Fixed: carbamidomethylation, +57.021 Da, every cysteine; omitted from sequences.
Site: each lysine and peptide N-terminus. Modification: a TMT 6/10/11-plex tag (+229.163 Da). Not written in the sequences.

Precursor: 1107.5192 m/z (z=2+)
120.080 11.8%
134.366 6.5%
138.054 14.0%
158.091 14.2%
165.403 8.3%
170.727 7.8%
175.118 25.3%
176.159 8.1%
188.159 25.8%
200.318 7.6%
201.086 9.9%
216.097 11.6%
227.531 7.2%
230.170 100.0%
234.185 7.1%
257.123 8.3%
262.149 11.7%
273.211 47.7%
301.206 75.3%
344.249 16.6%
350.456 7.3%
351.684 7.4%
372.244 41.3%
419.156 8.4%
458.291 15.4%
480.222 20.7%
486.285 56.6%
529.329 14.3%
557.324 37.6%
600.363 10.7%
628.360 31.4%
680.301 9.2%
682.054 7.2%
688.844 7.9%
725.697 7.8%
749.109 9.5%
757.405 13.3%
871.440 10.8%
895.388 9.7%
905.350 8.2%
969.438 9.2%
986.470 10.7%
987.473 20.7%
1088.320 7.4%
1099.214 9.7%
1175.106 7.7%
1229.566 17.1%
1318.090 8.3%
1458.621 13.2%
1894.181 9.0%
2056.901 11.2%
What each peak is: [(175.118, "y1"), (262.149, "y2"), (480.222, "y4"), (680.301, "y6"), (895.388, "y8"), (301.206, "b1"), (372.244, "b2"), (486.285, "b3"), (557.324, "b4"), (628.360, "b5"), (757.405, "b6"), (871.440, "b7"), (986.470, "b8"), (158.091, "y1-NH3"), (969.438, "b8-NH3"), (273.211, "a1"), (344.249, "a2"), (458.291, "a3"), (529.329, "a4"), (600.363, "a5"), (201.086, "int AE"), (216.097, "int SQ"), (257.123, "int ANA"), (419.156, "int AEMS"), (120.080, "immonium F"), (230.170, "intact tag")]
Hits:
1. AANAAENDFSVSQAEMSSR - 0.99
Monoisotopic mass: 2213.0222 Da; Error: +0.8 ppm; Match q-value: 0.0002; Source protein: ATP-binding cassette sub-family F member 1 (ABCF1, Q8NE71); Organism: Homo sapiens; Measured neutral mass: 2213.024 Da

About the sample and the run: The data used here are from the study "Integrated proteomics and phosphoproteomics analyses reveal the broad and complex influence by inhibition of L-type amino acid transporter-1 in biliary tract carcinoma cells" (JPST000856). Species: Homo sapiens. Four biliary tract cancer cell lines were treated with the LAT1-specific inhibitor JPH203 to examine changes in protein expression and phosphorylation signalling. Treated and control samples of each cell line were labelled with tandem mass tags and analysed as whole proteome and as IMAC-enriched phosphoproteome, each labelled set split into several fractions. The peptides come from proteins digested with trypsin. Recorded on Q Exactive.